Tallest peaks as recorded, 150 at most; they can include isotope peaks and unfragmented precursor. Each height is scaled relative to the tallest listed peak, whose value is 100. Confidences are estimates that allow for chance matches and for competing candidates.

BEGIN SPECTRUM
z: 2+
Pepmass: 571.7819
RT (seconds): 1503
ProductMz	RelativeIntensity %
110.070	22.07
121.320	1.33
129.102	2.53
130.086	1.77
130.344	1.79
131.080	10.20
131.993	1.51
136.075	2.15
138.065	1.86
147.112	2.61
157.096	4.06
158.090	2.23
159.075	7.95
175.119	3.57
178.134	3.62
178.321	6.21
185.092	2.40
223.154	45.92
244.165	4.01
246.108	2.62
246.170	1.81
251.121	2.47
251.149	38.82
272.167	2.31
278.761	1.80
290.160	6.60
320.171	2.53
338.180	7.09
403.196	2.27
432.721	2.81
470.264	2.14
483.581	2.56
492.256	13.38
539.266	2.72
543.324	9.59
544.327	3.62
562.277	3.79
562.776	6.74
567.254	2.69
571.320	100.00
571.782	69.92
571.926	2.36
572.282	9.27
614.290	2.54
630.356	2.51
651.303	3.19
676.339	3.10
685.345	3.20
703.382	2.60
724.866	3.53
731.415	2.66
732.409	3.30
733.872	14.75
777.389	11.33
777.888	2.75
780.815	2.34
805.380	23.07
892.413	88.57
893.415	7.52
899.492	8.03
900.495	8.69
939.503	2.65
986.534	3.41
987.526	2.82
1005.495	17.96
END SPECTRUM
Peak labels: 492.256 = y4, 805.380 = y7 +PTD, 403.196 = y7^2, 892.413 = y8 +S, 1005.495 = y9 +I, 251.149 = b2 +HI, 338.180 = b3 +S, 651.303 = b6 +PTD, 432.721 = b8^2 +GR, 320.171 = b3-H2O, 223.154 = a2, 562.776 = precursor-H2O^2, 571.782 = precursor^2, 157.096 = internal SP-CO, 185.092 = internal SP, 110.070 = Imm-H, 136.075 = Imm-Y, 572.282 = precursor^2 iso1, 893.415 = y8 iso1
Interpretation: HISPTDGRPY (confident)
Modifications: none
Molecular formula: C50H75N15O16
Precursor mass error: -2.1 ppm
Bonds covered: 5 of 9
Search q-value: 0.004
Precursor neutral mass: 1141.549 Da
Peptide ends: one end was not made by the enzyme
Order not fixed by the main ion series: P4-D6, G7-R8, P9-Y10

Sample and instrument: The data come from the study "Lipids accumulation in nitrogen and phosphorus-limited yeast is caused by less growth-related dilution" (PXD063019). Species listed for the study: Yarrowia lipolytica and Rhodotorula toruloides. Experimental condition: strain: IFO0880; material: cells; method: label-free data-dependent acquisition, Orbitrap Fusion Lumos. Peptides were generated by digestion with trypsin. Fragmentation was done with HCD.